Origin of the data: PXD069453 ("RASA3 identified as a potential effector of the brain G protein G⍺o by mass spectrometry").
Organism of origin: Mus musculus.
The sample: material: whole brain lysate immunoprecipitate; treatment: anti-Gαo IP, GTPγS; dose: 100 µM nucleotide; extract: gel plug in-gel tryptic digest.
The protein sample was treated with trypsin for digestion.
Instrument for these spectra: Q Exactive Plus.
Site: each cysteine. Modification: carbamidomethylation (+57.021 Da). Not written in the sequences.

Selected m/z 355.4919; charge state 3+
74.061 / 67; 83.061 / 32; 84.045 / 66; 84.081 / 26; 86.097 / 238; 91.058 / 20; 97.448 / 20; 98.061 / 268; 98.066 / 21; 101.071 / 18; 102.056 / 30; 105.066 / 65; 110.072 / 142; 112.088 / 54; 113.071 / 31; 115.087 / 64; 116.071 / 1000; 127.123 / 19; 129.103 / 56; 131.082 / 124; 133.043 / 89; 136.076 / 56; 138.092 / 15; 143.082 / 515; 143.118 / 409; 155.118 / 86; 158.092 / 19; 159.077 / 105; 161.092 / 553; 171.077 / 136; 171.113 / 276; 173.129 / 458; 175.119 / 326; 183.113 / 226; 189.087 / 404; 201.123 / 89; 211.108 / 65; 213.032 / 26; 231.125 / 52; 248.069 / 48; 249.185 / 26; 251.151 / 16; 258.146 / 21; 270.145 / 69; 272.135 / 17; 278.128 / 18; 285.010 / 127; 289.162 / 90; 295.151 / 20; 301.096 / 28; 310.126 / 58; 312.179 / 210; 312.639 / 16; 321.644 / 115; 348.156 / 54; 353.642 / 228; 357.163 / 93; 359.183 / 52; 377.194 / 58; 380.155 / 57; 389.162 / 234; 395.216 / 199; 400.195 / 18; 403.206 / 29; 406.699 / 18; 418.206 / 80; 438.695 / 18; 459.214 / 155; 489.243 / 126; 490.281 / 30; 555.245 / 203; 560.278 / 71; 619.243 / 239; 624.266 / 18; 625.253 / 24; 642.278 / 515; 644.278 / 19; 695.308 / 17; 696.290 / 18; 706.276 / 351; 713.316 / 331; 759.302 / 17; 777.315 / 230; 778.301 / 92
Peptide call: STVASCM(ox)HR
ID confidence: confident
Mods: oxidation on M7
Elemental formula: C40H69N15O15S2
Calculated monoisotopic mass: 1063.4539 Da
Share of listed intensity explained: 48%
Bonds covered: 7 of 8
Protein: Calcium/calmodulin-dependent protein kinase type II subunit alpha (Camk2a, P11798)
Protein's organism: Mus musculus
Precursor neutral mass: 1063.454 Da
Fragment assignments: immonium T at 74.061, immonium H at 110.072, immonium R-NH3 at 112.088, immonium C(cam) at 133.043, y1-NH3 at 158.092, a2 at 161.092, b2-H2O at 171.077, y1 at 175.119, b2 at 189.087, int(VAS) at 258.146, b3-H2O at 270.145, y4-CH4SO 2+ at 278.128, y2-NH3 at 295.151, y4 2+ at 310.126, y2 at 312.179, y5-CH4SO 2+ at 321.644, y5 2+ at 353.642, y6-CH4SO 2+ at 357.163, y6-H2O 2+ at 380.155, y6 2+ at 389.162, y3-CH4SO at 395.216, y7-CH4SO 2+ at 406.699, y7 2+ at 438.695, y3 at 459.214, y4-CH4SO at 555.245, y4 at 619.243, y5-CH4SO at 642.278, y5 at 706.276, y6-CH4SO at 713.316, y6-H2O at 759.302, y6 at 777.315